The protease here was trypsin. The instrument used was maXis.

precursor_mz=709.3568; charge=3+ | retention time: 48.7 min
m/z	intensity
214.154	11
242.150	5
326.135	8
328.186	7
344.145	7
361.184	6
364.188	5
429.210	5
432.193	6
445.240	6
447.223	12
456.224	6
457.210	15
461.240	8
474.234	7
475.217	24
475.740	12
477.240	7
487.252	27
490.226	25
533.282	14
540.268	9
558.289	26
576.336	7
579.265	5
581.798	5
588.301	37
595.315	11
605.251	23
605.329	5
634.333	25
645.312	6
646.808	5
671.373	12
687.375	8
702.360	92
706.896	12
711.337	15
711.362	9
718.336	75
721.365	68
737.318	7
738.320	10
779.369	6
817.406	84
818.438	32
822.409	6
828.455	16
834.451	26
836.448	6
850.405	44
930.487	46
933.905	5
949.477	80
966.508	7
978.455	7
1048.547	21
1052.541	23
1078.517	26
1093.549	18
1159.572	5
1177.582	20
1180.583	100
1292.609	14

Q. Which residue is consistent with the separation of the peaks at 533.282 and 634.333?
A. They sit 101.051 apart, and that matches threonine (T) (residue mass 101.048).

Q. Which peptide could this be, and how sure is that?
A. AVEGHDQLVEVDLSTNMIR
Confidence: 0.99
Not ruled out: nothing close

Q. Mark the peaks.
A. 533.282 [y4], 634.333 [y5], 721.365 [y6], 361.184 [y6 2+], 834.451 [y7], 1048.547 [y9], 737.318 [b7], 850.405 [b8], 949.477 [b9], 1078.517 [b10], 1177.582 [b11], 1292.609 [b12], 646.808 [b12 2+], 1159.572 [b11-H2O], 822.409 [a8], 326.135 [internal EVD-H2O], 328.186 [internal VEV], 344.145 [internal EVD]
Probably co-isolated: FSQSFFLAPQDK [z=2] - 487.252 [y4], 558.289 [y5], 671.373 [y6], 818.438 [y7], 1052.541 [y9]